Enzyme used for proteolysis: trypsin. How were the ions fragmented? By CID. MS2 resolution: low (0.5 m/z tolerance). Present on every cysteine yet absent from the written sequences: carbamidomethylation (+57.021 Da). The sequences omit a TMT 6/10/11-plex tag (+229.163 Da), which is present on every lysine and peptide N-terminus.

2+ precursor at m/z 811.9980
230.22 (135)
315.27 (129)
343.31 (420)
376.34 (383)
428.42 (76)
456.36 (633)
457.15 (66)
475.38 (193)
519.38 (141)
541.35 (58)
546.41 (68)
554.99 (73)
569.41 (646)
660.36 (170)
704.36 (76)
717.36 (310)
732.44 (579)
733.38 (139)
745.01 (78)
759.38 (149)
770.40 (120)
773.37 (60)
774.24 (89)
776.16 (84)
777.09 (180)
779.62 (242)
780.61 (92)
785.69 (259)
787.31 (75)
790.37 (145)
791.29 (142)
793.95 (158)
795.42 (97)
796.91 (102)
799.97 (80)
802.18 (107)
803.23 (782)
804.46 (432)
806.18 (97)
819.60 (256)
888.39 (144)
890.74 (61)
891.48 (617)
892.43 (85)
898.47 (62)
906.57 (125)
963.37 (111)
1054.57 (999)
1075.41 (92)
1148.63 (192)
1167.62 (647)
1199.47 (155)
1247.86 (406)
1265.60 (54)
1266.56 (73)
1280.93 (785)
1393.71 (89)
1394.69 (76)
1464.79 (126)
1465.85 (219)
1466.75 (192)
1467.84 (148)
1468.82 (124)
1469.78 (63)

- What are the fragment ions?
  - y1 +K, 376.34
- y2 +V, 475.38
- y4 +GQ, 660.36
- y5 +G, 717.36
- y6 +S, 804.46
- y7 +S, 891.48
- y8 +Y, 1054.57
- y9 +I, 1167.62
- y10 +I, 1280.93
- b1 +I, 343.31
- b2 +I, 456.36
- b3 +I, 569.41
- b4 +Y, 732.44
- b5 +S, 819.60
- b6 +S, 906.57
- b9 +GGQ, 1148.63
- b10 +V, 1247.86
- y6-NH3, 787.31
- a1, 315.27
- a2, 428.42
- a3, 541.35
- a4, 704.36
- precursor-H2O++, 803.23
- b4 isotope, 733.38
- y7 isotope, 892.43

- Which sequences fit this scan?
  IIIYSSGGQVK (prob. 0.99)

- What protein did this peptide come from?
  E3 ubiquitin-protein ligase TTC3 (Ttc3, O88196), residues 725 to 735.

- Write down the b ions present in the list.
  b1, b2, b3, b4, b5, b6, b9 and b10.